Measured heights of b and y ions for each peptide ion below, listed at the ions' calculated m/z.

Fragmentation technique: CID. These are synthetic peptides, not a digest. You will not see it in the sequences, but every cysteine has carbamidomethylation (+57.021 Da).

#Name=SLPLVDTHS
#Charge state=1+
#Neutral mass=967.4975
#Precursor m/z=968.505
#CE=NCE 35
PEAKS
Masse 881.473, Int. 7 (y8) / Masse 863.462, Int. 57 (b8) / Masse 768.389, Int. 100 (y7) / Masse 726.403, Int. 8 (b7) / Masse 671.336, Int. 2 (y6) /
Masse 625.356, Int. 1 (b6) / Masse 558.252, Int. 12 (y5) / Masse 510.329, Int. 4 (b5) / Masse 459.183, Int. 15 (y4) / Masse 411.260, Int. 2 (b4) /
Masse 344.156, Int. 9 (y3) / Masse 298.176, Int. 1 (b3)

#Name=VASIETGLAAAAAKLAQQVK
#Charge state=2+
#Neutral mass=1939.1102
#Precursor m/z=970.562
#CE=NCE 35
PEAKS
Masse 1794.012, Int. 3 (b19) / Masse 1770.012, Int. 1 (y18) / Masse 1694.944, Int. 3 (b18) / Masse 1682.980, Int. 1 (y17) / Masse 1569.896, Int. 12 (y16) /
Masse 1566.885, Int. 12 (b17) / Masse 1440.853, Int. 24 (y15) / Masse 1438.826, Int. 17 (b16) / Masse 1367.789, Int. 16 (b15) / Masse 1339.806, Int. 43 (y14) /
Masse 1282.784, Int. 16 (y13) / Masse 1254.705, Int. 3 (b14) / Masse 1169.700, Int. 83 (y12) / Masse 1126.610, Int. 10 (b13) / Masse 1098.663, Int. 100 (y11) /
Masse 1055.573, Int. 12 (b12) / Masse 1027.626, Int. 73 (y10) / Masse 984.536, Int. 7 (b11) / Masse 956.589, Int. 81 (y9) / Masse 921.028, Int. 3 (y19 2+) /
Masse 913.499, Int. 18 (b10) / Masse 885.552, Int. 82 (y8) / Masse 885.510, Int. 82 (y18 2+) / Masse 842.462, Int. 18 (b9) / Masse 841.994, Int. 8 (y17 2+) /
Masse 814.515, Int. 40 (y7) / Masse 785.452, Int. 17 (y16 2+) / Masse 771.425, Int. 4 (b8) / Masse 720.930, Int. 31 (y15 2+) / Masse 686.420, Int. 36 (y6) /
Masse 684.398, Int. 7 (b15 2+) / Masse 670.406, Int. 11 (y14 2+) / Masse 658.341, Int. 3 (b7) / Masse 601.319, Int. 4 (b6) / Masse 585.354, Int. 5 (y12 2+) /
Masse 573.336, Int. 28 (y5) / Masse 514.317, Int. 3 (y10 2+) / Masse 502.298, Int. 13 (y4) / Masse 500.271, Int. 5 (b5) / Masse 374.240, Int. 5 (y3) /
Masse 371.229, Int. 3 (b4)

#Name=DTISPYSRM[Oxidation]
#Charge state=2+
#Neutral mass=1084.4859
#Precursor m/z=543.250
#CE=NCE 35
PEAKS
Masse 920.447, Int. 5 (b8) / Masse 869.419, Int. 8 (y7) / Masse 764.346, Int. 1 (b7) / Masse 756.334, Int. 92 (y6) / Masse 677.314, Int. 3 (b6) /
Masse 669.302, Int. 100 (y5) / Masse 572.250, Int. 3 (y4) / Masse 514.251, Int. 2 (b5) / Masse 485.737, Int. 1 (y8 2+) / Masse 460.727, Int. 1 (b8 2+) /
Masse 435.213, Int. 24 (y7 2+) / Masse 417.198, Int. 45 (b4) / Masse 409.186, Int. 6 (y3) / Masse 378.671, Int. 10 (y6 2+) / Masse 335.155, Int. 18 (y5 2+) /
Masse 330.166, Int. 14 (b3) / Masse 322.154, Int. 3 (y2) / Masse 217.082, Int. 7 (b2) / Masse 166.053, Int. 2 (y1)

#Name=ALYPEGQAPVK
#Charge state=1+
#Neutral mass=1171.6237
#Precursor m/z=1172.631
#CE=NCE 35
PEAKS
Masse 1101.594, Int. 2 (y10) / Masse 1026.526, Int. 13 (b10) / Masse 988.510, Int. 37 (y9) / Masse 927.457, Int. 2 (b9) / Masse 830.404, Int. 41 (b8) /
Masse 825.446, Int. 100 (y8) / Masse 759.367, Int. 8 (b7) / Masse 728.394, Int. 3 (y7) / Masse 631.309, Int. 2 (b6) / Masse 599.351, Int. 36 (y6) /
Masse 574.287, Int. 1 (b5) / Masse 542.330, Int. 3 (y5) / Masse 445.245, Int. 1 (b4) / Masse 414.271, Int. 15 (y4) / Masse 348.192, Int. 1 (b3) /
Masse 343.234, Int. 5 (y3)

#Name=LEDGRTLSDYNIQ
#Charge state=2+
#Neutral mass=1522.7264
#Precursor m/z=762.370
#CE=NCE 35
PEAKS
Masse 1410.650, Int. 1 (y12) / Masse 1377.664, Int. 59 (b12) / Masse 1281.607, Int. 9 (y11) / Masse 1264.580, Int. 33 (b11) / Masse 1166.580, Int. 4 (y10) /
Masse 1150.537, Int. 20 (b10) / Masse 1109.559, Int. 1 (y9) / Masse 987.474, Int. 21 (b9) / Masse 953.457, Int. 2 (y8) / Masse 872.447, Int. 10 (b8) /
Masse 852.410, Int. 2 (y7) / Masse 785.415, Int. 15 (b7) / Masse 739.326, Int. 7 (y6) / Masse 705.828, Int. 4 (y12 2+) / Masse 689.336, Int. 100 (b12 2+) /
Masse 672.331, Int. 6 (b6) / Masse 652.294, Int. 2 (y5) / Masse 641.307, Int. 8 (y11 2+) / Masse 632.794, Int. 58 (b11 2+) / Masse 571.283, Int. 4 (b5) /
Masse 555.283, Int. 1 (y9 2+) / Masse 537.267, Int. 8 (y4) / Masse 494.241, Int. 1 (b9 2+) / Masse 415.182, Int. 1 (b4) / Masse 393.211, Int. 2 (b7 2+) /
Masse 374.203, Int. 4 (y3) / Masse 358.161, Int. 2 (b3) / Masse 260.160, Int. 8 (y2) / Masse 243.134, Int. 3 (b2)

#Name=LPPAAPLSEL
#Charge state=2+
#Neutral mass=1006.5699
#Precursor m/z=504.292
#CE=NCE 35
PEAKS
Masse 894.493, Int. 1 (y9) / Masse 876.483, Int. 62 (b9) / Masse 797.440, Int. 2 (y8) / Masse 747.440, Int. 21 (b8) / Masse 700.388, Int. 1 (y7) /
Masse 660.408, Int. 23 (b7) / Masse 629.350, Int. 16 (y6) / Masse 558.313, Int. 100 (y5) / Masse 547.324, Int. 2 (b6) / Masse 461.261, Int. 5 (y4) /
Masse 450.271, Int. 89 (b5) / Masse 379.234, Int. 13 (b4) / Masse 348.177, Int. 12 (y3) / Masse 308.197, Int. 1 (b3) / Masse 261.145, Int. 7 (y2) /
Masse 211.144, Int. 1 (b2)

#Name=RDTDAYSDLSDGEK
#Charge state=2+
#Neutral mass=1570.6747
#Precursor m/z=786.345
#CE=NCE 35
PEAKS
Masse 1425.576, Int. 35 (b13) / Masse 1415.581, Int. 4 (y13) / Masse 1300.554, Int. 9 (y12) / Masse 1296.534, Int. 11 (b12) / Masse 1239.512, Int. 88 (b11) /
Masse 1199.506, Int. 2 (y11) / Masse 1124.485, Int. 13 (b10) / Masse 1084.479, Int. 71 (y10) / Masse 1037.453, Int. 26 (b9) / Masse 1013.442, Int. 7 (y9) /
Masse 924.369, Int. 100 (b8) / Masse 850.379, Int. 14 (y8) / Masse 809.342, Int. 7 (b7) / Masse 763.347, Int. 7 (y7) / Masse 722.310, Int. 17 (b6) /
Masse 648.320, Int. 71 (y6) / Masse 620.260, Int. 1 (b11 2+) / Masse 600.257, Int. 1 (y11 2+) / Masse 562.746, Int. 2 (b10 2+) / Masse 559.247, Int. 9 (b5) /
Masse 542.743, Int. 1 (y10 2+) / Masse 535.236, Int. 17 (y5) / Masse 519.230, Int. 2 (b9 2+) / Masse 507.225, Int. 1 (y9 2+) / Masse 488.210, Int. 71 (b4) /
Masse 462.688, Int. 1 (b8 2+) / Masse 448.204, Int. 8 (y4) / Masse 373.183, Int. 2 (b3) / Masse 333.177, Int. 39 (y3) / Masse 276.155, Int. 1 (y2) /
Masse 272.135, Int. 4 (b2)

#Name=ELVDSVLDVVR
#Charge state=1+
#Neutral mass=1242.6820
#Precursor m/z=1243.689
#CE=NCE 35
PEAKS
Masse 1114.647, Int. 11 (y10) / Masse 1069.578, Int. 1 (b10) / Masse 1001.563, Int. 2 (y9) / Masse 970.509, Int. 2 (b9) / Masse 902.494, Int. 4 (y8) /
Masse 871.441, Int. 3 (b8) / Masse 787.467, Int. 100 (y7) / Masse 756.414, Int. 1 (b7) / Masse 700.435, Int. 2 (y6) / Masse 643.330, Int. 1 (b6) /
Masse 601.367, Int. 1 (y5) / Masse 544.261, Int. 1 (b5) / Masse 488.283, Int. 2 (y4) / Masse 457.229, Int. 1 (b4) / Masse 373.256, Int. 15 (y3)

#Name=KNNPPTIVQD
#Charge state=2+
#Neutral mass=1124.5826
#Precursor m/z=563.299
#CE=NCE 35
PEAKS
Masse 997.495, Int. 1 (y9) / Masse 992.552, Int. 2 (b9) / Masse 883.452, Int. 3 (y8) / Masse 864.494, Int. 65 (b8) / Masse 769.409, Int. 31 (y7) /
Masse 765.425, Int. 54 (b7) / Masse 672.356, Int. 10 (y6) / Masse 652.341, Int. 12 (b6) / Masse 575.304, Int. 2 (y5) / Masse 551.294, Int. 5 (b5) /
Masse 496.780, Int. 100 (b9 2+) / Masse 474.256, Int. 10 (y4) / Masse 454.241, Int. 5 (b4) / Masse 432.751, Int. 15 (b8 2+) / Masse 383.216, Int. 2 (b7 2+) /
Masse 361.172, Int. 25 (y3) / Masse 357.188, Int. 14 (b3) / Masse 276.150, Int. 1 (b5 2+) / Masse 262.103, Int. 23 (y2) / Masse 243.145, Int. 2 (b2)

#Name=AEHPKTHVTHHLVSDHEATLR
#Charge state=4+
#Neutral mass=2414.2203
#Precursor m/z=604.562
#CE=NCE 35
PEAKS
Masse 1414.719, Int. 1 (y12) / Masse 1277.660, Int. 1 (y11) / Masse 1275.634, Int. 1 (b11) / Masse 1140.601, Int. 2 (y10) / Masse 1138.575, Int. 1 (b10) /
Masse 1039.548, Int. 1 (y18 2+) / Masse 1027.517, Int. 6 (y9) / Masse 1013.996, Int. 1 (b18 2+) / Masse 1001.516, Int. 1 (b9) / Masse 991.022, Int. 2 (y17 2+) /
Masse 978.477, Int. 1 (b17 2+) / Masse 928.448, Int. 9 (y8) / Masse 926.974, Int. 7 (y16 2+) / Masse 913.956, Int. 2 (b16 2+) / Masse 900.469, Int. 3 (b8) /
Masse 876.450, Int. 4 (y15 2+) / Masse 845.426, Int. 25 (b15 2+) / Masse 841.416, Int. 2 (y7) / Masse 807.921, Int. 6 (y14 2+) / Masse 801.400, Int. 6 (b7) /
Masse 787.913, Int. 2 (b14 2+) / Masse 782.068, Int. 1 (y20 3+) / Masse 758.387, Int. 15 (y13 2+) / Masse 747.710, Int. 2 (b20 3+) / Masse 744.397, Int. 4 (b13 2+) /
Masse 739.054, Int. 19 (y19 3+) / Masse 726.389, Int. 7 (y6) / Masse 710.016, Int. 1 (b19 3+) / Masse 707.863, Int. 10 (y12 2+) / Masse 694.863, Int. 6 (b12 2+) /
Masse 693.368, Int. 100 (y18 3+) / Masse 664.341, Int. 2 (b6) / Masse 661.017, Int. 6 (y17 3+) / Masse 652.654, Int. 14 (b17 3+) / Masse 639.333, Int. 12 (y11 2+) /
Masse 638.321, Int. 7 (b11 2+) / Masse 618.319, Int. 5 (y16 3+) / Masse 609.640, Int. 5 (b16 3+) / Masse 589.330, Int. 24 (y5) / Masse 584.636, Int. 13 (y15 3+) /
Masse 570.804, Int. 16 (y10 2+) / Masse 569.791, Int. 9 (b10 2+) / Masse 563.953, Int. 7 (b15 3+) / Masse 563.294, Int. 6 (b5) / Masse 538.950, Int. 8 (y14 3+) /
Masse 525.611, Int. 5 (b14 3+) / Masse 514.262, Int. 6 (y9 2+) / Masse 505.927, Int. 7 (y13 3+) / Masse 501.262, Int. 2 (b9 2+) / Masse 496.600, Int. 2 (b13 3+) /
Masse 472.244, Int. 6 (y12 3+) / Masse 464.728, Int. 6 (y8 2+) / Masse 460.288, Int. 24 (y4) / Masse 450.738, Int. 7 (b8 2+) / Masse 435.199, Int. 1 (b4) /
Masse 426.558, Int. 4 (y11 3+) / Masse 425.883, Int. 1 (b11 3+) / Masse 421.212, Int. 1 (y7 2+) / Masse 401.204, Int. 2 (b7 2+) / Masse 389.251, Int. 3 (y3) /
Masse 380.872, Int. 1 (y10 3+) / Masse 380.197, Int. 1 (b10 3+) / Masse 363.698, Int. 13 (y6 2+) / Masse 343.177, Int. 1 (y9 3+) / Masse 338.146, Int. 15 (b3) /
Masse 310.154, Int. 1 (y8 3+) / Masse 295.169, Int. 1 (y5 2+) / Masse 288.203, Int. 1 (y2) / Masse 282.150, Int. 1 (b5 2+) / Masse 281.144, Int. 1 (y7 3+) /
Masse 267.805, Int. 1 (b7 3+) / Masse 222.119, Int. 1 (b6 3+) / Masse 218.103, Int. 1 (b4 2+) / Masse 201.087, Int. 1 (b2) / Masse 195.129, Int. 1 (y3 2+) /
Masse 175.119, Int. 1 (y1)

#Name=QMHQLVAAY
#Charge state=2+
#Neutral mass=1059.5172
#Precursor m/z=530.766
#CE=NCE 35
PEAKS
Masse 932.466, Int. 1 (y8) / Masse 879.451, Int. 51 (b8) / Masse 808.413, Int. 49 (b7) / Masse 801.425, Int. 1 (y7) / Masse 737.376, Int. 50 (b6) /
Masse 664.366, Int. 2 (y6) / Masse 638.308, Int. 9 (b5) / Masse 536.308, Int. 1 (y5) / Masse 466.737, Int. 1 (y8 2+) / Masse 440.229, Int. 100 (b8 2+) /
Masse 423.224, Int. 8 (y4) / Masse 404.710, Int. 16 (b7 2+) / Masse 401.216, Int. 1 (y7 2+) / Masse 397.165, Int. 4 (b3) / Masse 369.192, Int. 2 (b6 2+) /
Masse 324.155, Int. 22 (y3) / Masse 319.658, Int. 1 (b5 2+) / Masse 263.116, Int. 1 (b4 2+) / Masse 260.106, Int. 1 (b2) / Masse 253.118, Int. 34 (y2) /
Masse 182.081, Int. 39 (y1)

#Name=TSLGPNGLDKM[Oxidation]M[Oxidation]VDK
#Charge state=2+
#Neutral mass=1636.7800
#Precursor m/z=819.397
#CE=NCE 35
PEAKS
Masse 1491.682, Int. 28 (b14) / Masse 1449.708, Int. 1 (y13) / Masse 1376.655, Int. 20 (b13) / Masse 1336.624, Int. 14 (y12) / Masse 1279.602, Int. 17 (y11) /
Masse 1277.586, Int. 7 (b12) / Masse 1182.549, Int. 6 (y10) / Masse 1130.551, Int. 26 (b11) / Masse 1068.506, Int. 21 (y9) / Masse 1011.485, Int. 7 (y8) /
Masse 983.516, Int. 14 (b10) / Masse 898.401, Int. 22 (y7) / Masse 855.421, Int. 48 (b9) / Masse 783.374, Int. 100 (y6) / Masse 768.873, Int. 19 (y14 2+) /
Masse 746.345, Int. 86 (b14 2+) / Masse 740.394, Int. 11 (b8) / Masse 725.357, Int. 75 (y13 2+) / Masse 688.831, Int. 28 (b13 2+) / Masse 668.815, Int. 86 (y12 2+) /
Masse 655.279, Int. 31 (y5) / Masse 640.305, Int. 36 (y11 2+) / Masse 639.297, Int. 4 (b12 2+) / Masse 627.310, Int. 14 (b7) / Masse 570.288, Int. 7 (b6) /
Masse 508.244, Int. 21 (y4) / Masse 506.246, Int. 4 (y8 2+) / Masse 492.261, Int. 5 (b10 2+) / Masse 456.245, Int. 5 (b5) / Masse 361.208, Int. 11 (y3) /
Masse 359.193, Int. 5 (b4) / Masse 302.171, Int. 3 (b3) / Masse 262.140, Int. 12 (y2)